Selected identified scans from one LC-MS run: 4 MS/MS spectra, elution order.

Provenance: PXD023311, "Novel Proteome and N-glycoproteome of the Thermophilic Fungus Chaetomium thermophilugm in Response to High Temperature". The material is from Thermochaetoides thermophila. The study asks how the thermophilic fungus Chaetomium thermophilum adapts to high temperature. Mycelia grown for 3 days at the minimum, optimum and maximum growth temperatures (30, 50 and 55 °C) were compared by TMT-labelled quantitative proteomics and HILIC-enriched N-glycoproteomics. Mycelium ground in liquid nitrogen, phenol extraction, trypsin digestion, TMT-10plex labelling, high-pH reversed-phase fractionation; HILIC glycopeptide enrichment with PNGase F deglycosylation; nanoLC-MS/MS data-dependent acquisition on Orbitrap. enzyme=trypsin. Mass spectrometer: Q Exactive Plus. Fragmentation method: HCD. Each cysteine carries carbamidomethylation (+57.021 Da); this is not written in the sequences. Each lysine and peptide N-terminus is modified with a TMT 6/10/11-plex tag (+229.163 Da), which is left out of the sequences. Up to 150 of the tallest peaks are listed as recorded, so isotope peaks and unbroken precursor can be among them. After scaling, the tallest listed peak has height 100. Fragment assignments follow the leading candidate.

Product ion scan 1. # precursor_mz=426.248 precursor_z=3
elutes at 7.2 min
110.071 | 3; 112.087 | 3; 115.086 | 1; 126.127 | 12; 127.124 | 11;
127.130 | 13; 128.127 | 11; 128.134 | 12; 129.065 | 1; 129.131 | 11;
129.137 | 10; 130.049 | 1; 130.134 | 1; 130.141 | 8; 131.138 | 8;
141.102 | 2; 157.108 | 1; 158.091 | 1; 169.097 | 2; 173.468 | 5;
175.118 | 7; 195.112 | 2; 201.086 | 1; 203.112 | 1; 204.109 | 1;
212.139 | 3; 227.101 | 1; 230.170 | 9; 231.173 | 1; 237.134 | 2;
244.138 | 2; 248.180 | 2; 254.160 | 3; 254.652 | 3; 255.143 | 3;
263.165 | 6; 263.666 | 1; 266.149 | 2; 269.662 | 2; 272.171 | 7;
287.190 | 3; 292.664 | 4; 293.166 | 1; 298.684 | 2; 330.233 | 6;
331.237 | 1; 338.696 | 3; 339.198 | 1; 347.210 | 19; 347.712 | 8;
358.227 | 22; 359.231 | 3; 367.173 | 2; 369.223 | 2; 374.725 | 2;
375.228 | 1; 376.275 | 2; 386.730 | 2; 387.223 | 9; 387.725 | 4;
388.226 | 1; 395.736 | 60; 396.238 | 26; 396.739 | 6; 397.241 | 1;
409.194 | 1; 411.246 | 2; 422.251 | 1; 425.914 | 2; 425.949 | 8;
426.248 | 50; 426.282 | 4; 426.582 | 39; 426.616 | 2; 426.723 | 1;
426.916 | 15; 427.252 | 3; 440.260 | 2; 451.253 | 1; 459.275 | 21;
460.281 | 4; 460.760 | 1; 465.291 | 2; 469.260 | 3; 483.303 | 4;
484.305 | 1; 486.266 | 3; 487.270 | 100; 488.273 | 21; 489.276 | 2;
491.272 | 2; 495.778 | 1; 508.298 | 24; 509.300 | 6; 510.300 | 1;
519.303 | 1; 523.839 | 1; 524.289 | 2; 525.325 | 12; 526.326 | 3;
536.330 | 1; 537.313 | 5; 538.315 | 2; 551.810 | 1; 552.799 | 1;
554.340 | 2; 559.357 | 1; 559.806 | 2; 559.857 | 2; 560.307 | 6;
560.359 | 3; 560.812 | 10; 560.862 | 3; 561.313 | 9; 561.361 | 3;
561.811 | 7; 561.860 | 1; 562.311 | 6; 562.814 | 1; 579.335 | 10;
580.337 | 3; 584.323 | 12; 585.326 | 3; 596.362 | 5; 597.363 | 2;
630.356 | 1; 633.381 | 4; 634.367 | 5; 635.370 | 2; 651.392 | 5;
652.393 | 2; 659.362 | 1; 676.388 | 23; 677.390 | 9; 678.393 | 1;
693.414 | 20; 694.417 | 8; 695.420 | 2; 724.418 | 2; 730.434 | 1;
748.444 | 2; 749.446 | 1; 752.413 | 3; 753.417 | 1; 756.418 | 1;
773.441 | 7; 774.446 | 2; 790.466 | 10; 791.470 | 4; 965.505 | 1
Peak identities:
112.087,immonium R-NH3
126.127,reporter
127.124,reporter
127.130,reporter
128.127,reporter
128.134,reporter
129.131,reporter
129.137,reporter
130.134,reporter
130.141,reporter
131.138,reporter
141.102,int PA-CO
157.108,y1-H2O
158.091,y1-NH3
169.097,int PA
175.118,y1
195.112,int PP
201.086,int AE
227.101,int EP
230.170,whole tag
231.173,whole tag isotope
254.160,y2-H2O
254.652,y4-NH3++
255.143,y2-NH3
263.165,y4++
263.666,y4++ isotope
266.149,int PPA
272.171,y2
287.190,b1
298.684,y5++
330.233,a2
331.237,a2 isotope
338.696,y6-NH3++
339.198,y6-NH3++ isotope
347.210,y6++
347.712,y6++ isotope
358.227,b2
359.231,b2 isotope
387.223,y7-NH3++
387.725,y7-NH3++ isotope
388.226,y7-NH3++ 2nd isotope
395.736,y7++
396.238,y7++ isotope
396.739,y7++ 2nd isotope
397.241,y7++ 3rd isotope
411.246,y3-NH3
422.251,int PAPR
426.248,prec+++
426.582,prec+++ isotope
426.916,prec+++ 2nd isotope
427.252,prec+++ 3rd isotope
451.253,y8-H2O++
459.275,a3
460.281,a3 isotope
469.260,b3-H2O
487.270,b3
488.273,b3 isotope
489.276,b3 2nd isotope
495.778,y9++
508.298,y4-NH3
509.300,y4-NH3 isotope
510.300,y4-NH3 2nd isotope
519.303,int PPAPR
525.325,y4
526.326,y4 isotope
551.810,b9++
579.335,y5-NH3
580.337,y5-NH3 isotope
584.323,b4
585.326,b4 isotope
596.362,y5
597.363,y5 isotope
676.388,y6-NH3
677.390,y6-NH3 isotope
678.393,y6-NH3 2nd isotope
693.414,y6
694.417,y6 isotope
695.420,y6 2nd isotope
724.418,a6
752.413,b6
753.417,b6 isotope
773.441,y7-NH3
774.446,y7-NH3 isotope
790.466,y7
791.470,y7 isotope
Sequence: GAEPPAPRPR
Assignment confidence: very high, 99%
Modified residues: only the fixed ones | Chemical formula: C53[13C]4H94N17[15N]O15 | Calculated mass: 1275.7251 Da | Organism: Chaetomium thermophilum | Stretches of unproven order: P7-R8

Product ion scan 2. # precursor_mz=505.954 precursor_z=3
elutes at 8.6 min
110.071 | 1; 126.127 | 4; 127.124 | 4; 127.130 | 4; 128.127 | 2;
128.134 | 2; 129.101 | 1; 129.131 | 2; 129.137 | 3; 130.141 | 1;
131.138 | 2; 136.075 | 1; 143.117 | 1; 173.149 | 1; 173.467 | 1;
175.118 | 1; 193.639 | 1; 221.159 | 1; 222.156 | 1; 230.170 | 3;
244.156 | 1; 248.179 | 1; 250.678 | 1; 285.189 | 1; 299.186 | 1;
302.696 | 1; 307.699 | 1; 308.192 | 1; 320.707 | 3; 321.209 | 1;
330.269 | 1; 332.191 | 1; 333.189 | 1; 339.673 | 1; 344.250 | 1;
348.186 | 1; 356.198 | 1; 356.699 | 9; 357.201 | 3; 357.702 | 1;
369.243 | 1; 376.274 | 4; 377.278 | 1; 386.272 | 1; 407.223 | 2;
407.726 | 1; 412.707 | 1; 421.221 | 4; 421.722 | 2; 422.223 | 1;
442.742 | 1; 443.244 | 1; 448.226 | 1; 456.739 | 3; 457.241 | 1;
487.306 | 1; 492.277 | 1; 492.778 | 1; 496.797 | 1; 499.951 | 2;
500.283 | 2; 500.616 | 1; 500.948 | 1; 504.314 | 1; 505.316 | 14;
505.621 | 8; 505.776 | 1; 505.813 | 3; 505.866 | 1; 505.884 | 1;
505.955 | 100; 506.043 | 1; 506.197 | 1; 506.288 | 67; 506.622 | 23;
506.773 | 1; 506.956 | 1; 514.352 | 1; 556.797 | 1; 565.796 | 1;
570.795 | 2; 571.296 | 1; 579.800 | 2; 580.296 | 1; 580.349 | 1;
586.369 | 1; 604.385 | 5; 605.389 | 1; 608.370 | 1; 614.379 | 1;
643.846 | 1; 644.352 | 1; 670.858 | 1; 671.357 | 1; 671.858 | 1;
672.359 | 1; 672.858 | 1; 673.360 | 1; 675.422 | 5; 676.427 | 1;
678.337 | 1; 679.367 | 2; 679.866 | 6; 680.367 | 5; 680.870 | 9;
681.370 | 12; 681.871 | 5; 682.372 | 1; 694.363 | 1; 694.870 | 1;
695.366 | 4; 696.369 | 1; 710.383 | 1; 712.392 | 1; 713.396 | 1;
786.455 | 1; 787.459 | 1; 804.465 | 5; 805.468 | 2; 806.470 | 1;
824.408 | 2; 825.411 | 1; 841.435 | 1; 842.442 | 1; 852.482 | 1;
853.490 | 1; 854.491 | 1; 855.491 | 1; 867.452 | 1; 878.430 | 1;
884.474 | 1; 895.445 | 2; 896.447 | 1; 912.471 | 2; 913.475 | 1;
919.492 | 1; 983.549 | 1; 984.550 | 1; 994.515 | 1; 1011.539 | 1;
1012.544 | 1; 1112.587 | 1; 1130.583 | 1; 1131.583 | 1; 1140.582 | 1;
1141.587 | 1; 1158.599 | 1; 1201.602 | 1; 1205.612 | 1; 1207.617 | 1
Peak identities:
126.127,reporter
127.124,reporter
127.130,reporter
128.127,reporter
128.134,reporter
129.131,reporter
129.137,reporter
130.141,reporter
131.138,reporter
193.639,b1++
230.170,whole tag
244.156,y2-H2O++
299.186,b3++
302.696,y3++
348.186,b4-NH3++
356.699,b4++
357.201,b4++ isotope
357.702,b4++ 2nd isotope
376.274,y1
377.278,y1 isotope
386.272,b1
412.707,b5-NH3++
421.221,b5++
421.722,b5++ isotope
422.223,b5++ 2nd isotope
448.226,b6-NH3++
456.739,b6++
457.241,b6++ isotope
487.306,y2-H2O
499.951,prec-H2O+++
500.283,prec-NH3+++
500.616,prec-NH3+++ isotope
500.948,prec-NH3+++ 2nd isotope
505.955,prec+++
506.288,prec+++ isotope
506.622,prec+++ 2nd isotope
506.956,prec+++ 3rd isotope
556.797,y8-H2O++
565.796,y8++
570.795,b8++
571.296,b8++ isotope
586.369,y3-H2O
604.385,y3
605.389,y3 isotope
675.422,y4
676.427,y4 isotope
695.366,b4-NH3
696.369,b4-NH3 isotope
712.392,b4
713.396,b4 isotope
786.455,y5-H2O
787.459,y5-H2O isotope
804.465,y5
805.468,y5 isotope
806.470,y5 2nd isotope
824.408,b5-NH3
825.411,b5-NH3 isotope
841.435,b5
842.442,b5 isotope
884.474,a6
895.445,b6-NH3
896.447,b6-NH3 isotope
912.471,b6
913.475,b6 isotope
919.492,y6
983.549,a7
984.550,a7 isotope
994.515,b7-NH3
1011.539,b7
1012.544,b7 isotope
1112.587,a8
1130.583,y8
1131.583,y8 isotope
1140.582,b8
1141.587,b8 isotope
Sequence: RPNDEAVEK
Assignment confidence: very high, 99%
Modified residues: only the fixed ones | Chemical formula: C59[13C]8H112N16[15N]2O21 | Calculated mass: 1514.8459 Da | Organism: Chaetomium thermophilum | Stretches of unproven order: P2-N3

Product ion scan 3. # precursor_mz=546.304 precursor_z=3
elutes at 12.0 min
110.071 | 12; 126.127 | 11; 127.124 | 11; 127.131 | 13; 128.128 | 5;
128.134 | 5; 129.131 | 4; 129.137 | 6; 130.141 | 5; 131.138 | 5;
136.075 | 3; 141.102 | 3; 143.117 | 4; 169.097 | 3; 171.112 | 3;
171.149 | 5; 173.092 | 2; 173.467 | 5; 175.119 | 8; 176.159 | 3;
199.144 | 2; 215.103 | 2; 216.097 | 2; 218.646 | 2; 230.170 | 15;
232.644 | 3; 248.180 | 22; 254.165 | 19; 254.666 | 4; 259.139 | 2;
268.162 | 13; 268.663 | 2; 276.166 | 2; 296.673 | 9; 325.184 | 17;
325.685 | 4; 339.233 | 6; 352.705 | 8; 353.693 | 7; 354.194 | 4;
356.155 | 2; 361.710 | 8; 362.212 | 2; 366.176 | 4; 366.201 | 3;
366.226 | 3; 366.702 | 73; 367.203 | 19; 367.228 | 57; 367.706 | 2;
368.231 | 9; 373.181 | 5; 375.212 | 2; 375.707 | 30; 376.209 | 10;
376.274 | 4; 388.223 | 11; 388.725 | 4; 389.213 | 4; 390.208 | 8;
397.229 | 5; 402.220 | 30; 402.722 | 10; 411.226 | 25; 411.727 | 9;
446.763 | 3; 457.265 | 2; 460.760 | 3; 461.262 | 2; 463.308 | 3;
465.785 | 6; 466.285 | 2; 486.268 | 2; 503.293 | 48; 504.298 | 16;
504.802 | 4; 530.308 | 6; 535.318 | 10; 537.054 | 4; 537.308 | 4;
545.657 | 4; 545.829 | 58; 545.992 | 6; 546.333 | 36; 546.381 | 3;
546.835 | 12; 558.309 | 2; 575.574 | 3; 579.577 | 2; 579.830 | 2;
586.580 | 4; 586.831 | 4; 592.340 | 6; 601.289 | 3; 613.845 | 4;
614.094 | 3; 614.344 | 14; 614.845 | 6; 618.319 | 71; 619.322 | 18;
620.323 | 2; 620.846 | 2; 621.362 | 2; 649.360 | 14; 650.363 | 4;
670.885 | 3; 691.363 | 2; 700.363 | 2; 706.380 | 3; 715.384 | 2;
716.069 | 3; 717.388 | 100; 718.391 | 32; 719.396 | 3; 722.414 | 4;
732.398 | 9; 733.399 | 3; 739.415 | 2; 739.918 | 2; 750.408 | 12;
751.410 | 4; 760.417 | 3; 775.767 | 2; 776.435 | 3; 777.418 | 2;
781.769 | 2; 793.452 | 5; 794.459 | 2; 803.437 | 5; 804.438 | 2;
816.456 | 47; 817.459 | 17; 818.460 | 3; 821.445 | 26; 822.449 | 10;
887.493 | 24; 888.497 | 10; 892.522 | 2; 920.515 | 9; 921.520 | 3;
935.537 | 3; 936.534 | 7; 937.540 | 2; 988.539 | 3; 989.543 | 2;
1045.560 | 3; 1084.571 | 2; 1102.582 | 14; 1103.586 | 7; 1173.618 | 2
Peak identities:
110.071,immonium H
126.127,reporter
127.124,reporter
127.131,reporter
128.128,reporter
128.134,reporter
129.131,reporter
129.137,reporter
130.141,reporter
131.138,reporter
141.102,int PA-CO
143.117,int AV-CO
169.097,int PA
171.112,int AV
171.149,int VV-CO
173.092,int TA
175.119,y1
199.144,int VV
215.103,int VD
216.097,int NT
230.170,whole tag
232.644,b2++
259.139,y2-NH3
268.162,b3++
268.663,b3++ isotope
276.166,y2
296.673,b4++
325.184,b5++
325.685,b5++ isotope
339.233,a1
366.702,b6-H2O++
367.203,b6-H2O++ isotope
367.228,b1
367.706,b6-H2O++ 2nd isotope
368.231,b1 isotope
373.181,y3-NH3
375.707,b6++
376.209,b6++ isotope
390.208,y3
402.220,b7-H2O++
402.722,b7-H2O++ isotope
411.226,b7++
411.727,b7++ isotope
460.760,b8++
461.262,b8++ isotope
486.268,y4-NH3
503.293,y4
504.298,y4 isotope
535.318,b3
592.340,b4
601.289,y5-NH3
618.319,y5
619.322,y5 isotope
620.323,y5 2nd isotope
621.362,a5
649.360,b5
650.363,b5 isotope
700.363,y6-NH3
717.388,y6
718.391,y6 isotope
719.396,y6 2nd isotope
722.414,a6
732.398,b6-H2O
733.399,b6-H2O isotope
750.408,b6
751.410,b6 isotope
793.452,a7
794.459,a7 isotope
803.437,b7-H2O
804.438,b7-H2O isotope
816.456,y7
817.459,y7 isotope
818.460,y7 2nd isotope
821.445,b7
822.449,b7 isotope
887.493,y8
888.497,y8 isotope
892.522,a8
920.515,b8
921.520,b8 isotope
988.539,y9
989.543,y9 isotope
1045.560,y10
1084.571,y11-H2O
1102.582,y11
1103.586,y11 isotope
1173.618,y12
Sequence: HPAGGTAVVDLNTR
Assignment confidence: very high, 99%
Modified residues: only the fixed ones | Chemical formula: C67[13C]4H118N21[15N]O22 | Calculated mass: 1635.8896 Da | Organism: Chaetomium thermophilum | Stretches of unproven order: none

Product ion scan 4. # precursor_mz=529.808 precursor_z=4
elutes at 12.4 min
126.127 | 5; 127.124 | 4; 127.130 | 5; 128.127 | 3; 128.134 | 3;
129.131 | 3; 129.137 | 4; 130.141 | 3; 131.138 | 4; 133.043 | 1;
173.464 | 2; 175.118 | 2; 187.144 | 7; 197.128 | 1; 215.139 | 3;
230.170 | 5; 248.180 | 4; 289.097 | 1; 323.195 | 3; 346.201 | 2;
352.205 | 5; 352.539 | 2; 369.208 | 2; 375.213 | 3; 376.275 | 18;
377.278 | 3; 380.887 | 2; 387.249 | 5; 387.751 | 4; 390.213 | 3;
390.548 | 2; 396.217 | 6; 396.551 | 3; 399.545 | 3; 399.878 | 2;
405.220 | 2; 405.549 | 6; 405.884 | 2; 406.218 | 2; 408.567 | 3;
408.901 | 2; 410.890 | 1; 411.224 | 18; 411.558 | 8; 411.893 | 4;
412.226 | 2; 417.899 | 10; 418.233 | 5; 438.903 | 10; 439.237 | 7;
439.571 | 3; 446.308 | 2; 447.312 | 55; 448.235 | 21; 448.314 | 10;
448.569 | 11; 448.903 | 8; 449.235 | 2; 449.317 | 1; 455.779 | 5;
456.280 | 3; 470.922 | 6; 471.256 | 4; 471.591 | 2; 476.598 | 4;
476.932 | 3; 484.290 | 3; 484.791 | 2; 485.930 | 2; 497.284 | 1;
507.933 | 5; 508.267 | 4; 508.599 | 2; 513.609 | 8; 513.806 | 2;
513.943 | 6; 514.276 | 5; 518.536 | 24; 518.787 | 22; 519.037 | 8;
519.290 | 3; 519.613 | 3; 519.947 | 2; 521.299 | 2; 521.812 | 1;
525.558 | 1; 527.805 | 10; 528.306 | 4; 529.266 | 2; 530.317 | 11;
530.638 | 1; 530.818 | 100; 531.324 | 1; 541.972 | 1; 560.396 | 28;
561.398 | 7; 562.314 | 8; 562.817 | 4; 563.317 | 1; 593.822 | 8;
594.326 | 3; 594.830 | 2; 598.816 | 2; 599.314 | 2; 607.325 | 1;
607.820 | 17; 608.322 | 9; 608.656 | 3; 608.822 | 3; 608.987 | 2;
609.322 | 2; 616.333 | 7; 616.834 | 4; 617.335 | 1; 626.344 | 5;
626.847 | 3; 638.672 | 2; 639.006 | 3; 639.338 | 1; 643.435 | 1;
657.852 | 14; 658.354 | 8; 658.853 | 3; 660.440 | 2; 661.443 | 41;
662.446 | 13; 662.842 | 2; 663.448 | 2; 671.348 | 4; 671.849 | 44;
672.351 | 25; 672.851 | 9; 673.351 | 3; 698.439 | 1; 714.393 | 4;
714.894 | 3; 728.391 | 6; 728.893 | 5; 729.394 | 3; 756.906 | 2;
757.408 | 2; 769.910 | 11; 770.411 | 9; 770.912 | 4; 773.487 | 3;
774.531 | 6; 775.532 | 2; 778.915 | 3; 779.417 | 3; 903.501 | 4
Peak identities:
126.127,reporter
127.124,reporter
127.130,reporter
128.127,reporter
128.134,reporter
129.131,reporter
129.137,reporter
130.141,reporter
131.138,reporter
133.043,immonium C(cam)
187.144,int IT-CO
197.128,int IT-H2O
215.139,int IT
230.170,whole tag
289.097,int CQ
323.195,b5+++
352.205,b6+++
352.539,b6+++ isotope
376.275,y1
377.278,y1 isotope
387.249,b3++
387.751,b3++ isotope
405.549,b7+++
405.884,b7+++ isotope
406.218,b7+++ 2nd isotope
447.312,y2
448.235,b8+++
448.314,y2 isotope
448.569,b8+++ isotope
448.903,b8+++ 2nd isotope
449.235,b8+++ 3rd isotope
455.779,b4++
456.280,int QITI
484.290,b5++
484.791,b5++ isotope
485.930,b9+++
519.613,b10+++
519.947,b10+++ isotope
527.805,b6++
528.306,b6++ isotope
560.396,y3
561.398,y3 isotope
598.816,b7-H2O++
599.314,b7-H2O++ isotope
607.820,b7++
608.322,b7++ isotope
608.822,b7++ 2nd isotope
609.322,b7++ 3rd isotope
643.435,y4-H2O
661.443,y4
662.446,y4 isotope
662.842,b8-H2O++
663.448,y4 2nd isotope
671.849,b8++
672.351,b8++ isotope
672.851,b8++ 2nd isotope
673.351,b8++ 3rd isotope
728.391,b9++
728.893,b9++ isotope
729.394,b9++ 2nd isotope
769.910,b10-H2O++
770.411,b10-H2O++ isotope
770.912,b10-H2O++ 2nd isotope
773.487,b3
774.531,y5
775.532,y5 isotope
778.915,b10++
779.417,b10++ isotope
Sequence: AKDHGSCQITIAK
Assignment confidence: very high, 99%
Modified residues: only the fixed ones | Chemical formula: C83[13C]12H161N22[15N]3O26S | Calculated mass: 2115.2079 Da | Organism: Chaetomium thermophilum | Stretches of unproven order: A1-D3